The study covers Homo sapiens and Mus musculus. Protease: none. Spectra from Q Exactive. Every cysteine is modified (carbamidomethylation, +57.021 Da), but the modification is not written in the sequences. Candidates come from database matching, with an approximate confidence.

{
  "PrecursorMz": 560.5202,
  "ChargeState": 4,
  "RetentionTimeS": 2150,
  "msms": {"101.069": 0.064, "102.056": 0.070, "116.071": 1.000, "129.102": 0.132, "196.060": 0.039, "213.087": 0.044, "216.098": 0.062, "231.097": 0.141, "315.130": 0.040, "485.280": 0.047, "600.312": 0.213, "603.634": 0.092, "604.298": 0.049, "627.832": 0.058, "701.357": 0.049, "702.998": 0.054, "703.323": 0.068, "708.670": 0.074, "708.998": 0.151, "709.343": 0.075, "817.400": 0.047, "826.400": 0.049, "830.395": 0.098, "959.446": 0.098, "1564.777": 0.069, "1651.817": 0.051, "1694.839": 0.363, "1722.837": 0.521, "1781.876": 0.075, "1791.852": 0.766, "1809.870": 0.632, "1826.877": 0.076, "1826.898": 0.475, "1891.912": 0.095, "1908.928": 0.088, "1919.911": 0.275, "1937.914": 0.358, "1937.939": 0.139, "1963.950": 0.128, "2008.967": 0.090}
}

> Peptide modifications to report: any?
None.

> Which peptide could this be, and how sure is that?
RSLQDTEEKSRSFSASQADP
ID confidence: high, 99%
Other contenders: nothing close

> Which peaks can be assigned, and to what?
102.056 -> imm E; 116.071 -> y1; 213.087 -> y2-18; 216.098 -> SQ internal; 231.097 -> y2; 315.130 -> QAD internal; 485.280 -> b4; 600.312 -> b5; 701.357 -> b6; 708.670 -> b19^3+; 709.343 -> b12^2+; 817.400 -> b14-18^2+; 826.400 -> b14^2+; 830.395 -> b7; 959.446 -> b8; 1564.777 -> b13; 1651.817 -> b14; 1694.839 -> a15; 1722.837 -> b15; 1781.876 -> a16; 1791.852 -> b16-18; 1809.870 -> b16; 1919.911 -> b17-18; 1937.939 -> b17; 2008.967 -> b18

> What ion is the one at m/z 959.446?
The m/z 959.446 peak is b8, meaning the first 8 residues (RSLQDTEE), charge 1+.

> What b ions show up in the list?
b4, b5, b6, b7, b8, b12, b13, b14, b15, b16, b17, b18 and b19.

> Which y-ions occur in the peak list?
y1 and y2.

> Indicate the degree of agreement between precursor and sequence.
Calculated m/z 560.5201 implies an error of +0.2 ppm.